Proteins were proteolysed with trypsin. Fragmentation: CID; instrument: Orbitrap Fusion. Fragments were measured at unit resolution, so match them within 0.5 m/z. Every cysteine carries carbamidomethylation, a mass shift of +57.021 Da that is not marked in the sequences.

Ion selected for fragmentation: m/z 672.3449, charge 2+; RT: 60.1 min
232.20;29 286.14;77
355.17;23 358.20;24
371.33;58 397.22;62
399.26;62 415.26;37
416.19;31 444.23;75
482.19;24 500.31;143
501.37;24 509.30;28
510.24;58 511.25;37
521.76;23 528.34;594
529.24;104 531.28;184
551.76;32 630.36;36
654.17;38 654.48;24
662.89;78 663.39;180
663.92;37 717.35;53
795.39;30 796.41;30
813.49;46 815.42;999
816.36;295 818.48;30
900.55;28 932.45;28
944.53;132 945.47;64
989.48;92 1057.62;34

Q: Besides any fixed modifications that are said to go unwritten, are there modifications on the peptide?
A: None.

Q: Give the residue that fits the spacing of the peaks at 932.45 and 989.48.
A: The separation is 57.03, consistent with glycine (G) at residue mass 57.02.

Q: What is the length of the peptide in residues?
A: 14 amino acid residues.

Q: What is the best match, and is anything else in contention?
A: AGILGNTSVSPDGR (0.99)

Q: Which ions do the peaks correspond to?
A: 531.28 -> y5 | 663.39 -> precursor-H2O++ | 989.48 -> y10 | 444.23 -> y4 | 717.35 -> y7 | 813.49 -> b9 | 630.36 -> y6 | 551.76 -> y11++ | 795.39 -> b9-H2O | 818.48 -> y8 | 232.20 -> y2 | 509.30 -> b6-NH3 | 900.55 -> b10 | 932.45 -> y9 | 355.17 -> b4

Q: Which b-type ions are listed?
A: b4, b9 and b10.